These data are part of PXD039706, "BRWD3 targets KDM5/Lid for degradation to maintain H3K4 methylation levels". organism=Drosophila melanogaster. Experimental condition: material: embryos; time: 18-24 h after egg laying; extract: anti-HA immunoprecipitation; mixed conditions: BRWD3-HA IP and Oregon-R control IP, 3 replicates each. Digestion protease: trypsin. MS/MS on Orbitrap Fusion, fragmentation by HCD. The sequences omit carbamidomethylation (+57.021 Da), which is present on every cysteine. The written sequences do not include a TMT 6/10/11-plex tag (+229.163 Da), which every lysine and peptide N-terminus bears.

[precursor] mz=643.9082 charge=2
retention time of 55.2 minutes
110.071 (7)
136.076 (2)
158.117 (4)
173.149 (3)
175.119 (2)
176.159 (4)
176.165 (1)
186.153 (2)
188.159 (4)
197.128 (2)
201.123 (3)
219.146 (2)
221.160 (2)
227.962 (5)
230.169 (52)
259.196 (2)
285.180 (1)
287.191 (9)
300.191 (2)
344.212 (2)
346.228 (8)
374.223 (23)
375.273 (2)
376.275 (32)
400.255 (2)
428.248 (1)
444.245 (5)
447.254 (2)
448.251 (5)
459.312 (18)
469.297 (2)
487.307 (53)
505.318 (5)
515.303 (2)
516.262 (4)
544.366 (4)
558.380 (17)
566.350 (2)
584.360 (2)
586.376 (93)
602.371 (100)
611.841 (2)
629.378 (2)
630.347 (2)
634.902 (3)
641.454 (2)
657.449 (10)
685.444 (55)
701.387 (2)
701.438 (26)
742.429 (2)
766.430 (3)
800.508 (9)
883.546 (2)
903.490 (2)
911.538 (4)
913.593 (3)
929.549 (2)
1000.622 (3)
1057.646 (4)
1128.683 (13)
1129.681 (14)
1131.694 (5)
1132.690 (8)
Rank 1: GSLVVPEK (confidence 99%)
Modified residues: only the fixed ones
Calculated mass: 1285.8011 Da
Cleavages seen: 7 of 7
Fragment assignments: 197.128 is internal VP | 201.123 is internal SL | 230.169 is whole tag | 259.196 is a1 | 287.191 is b1 | 300.191 is internal SLV | 346.228 is a2 | 374.223 is b2 | 376.275 is y1 | 459.312 is a3 | 469.297 is b3-H2O | 487.307 is b3 | 505.318 is y2 | 558.380 is a4 | 584.360 is y3-H2O | 586.376 is b4 | 602.371 is y3 | 634.902 is precursor-H2O 2+ | 657.449 is a5 | 685.444 is b5 | 701.438 is y4 | 800.508 is y5 | 883.546 is a7 | 911.538 is b7 | 913.593 is y6 | 1000.622 is y7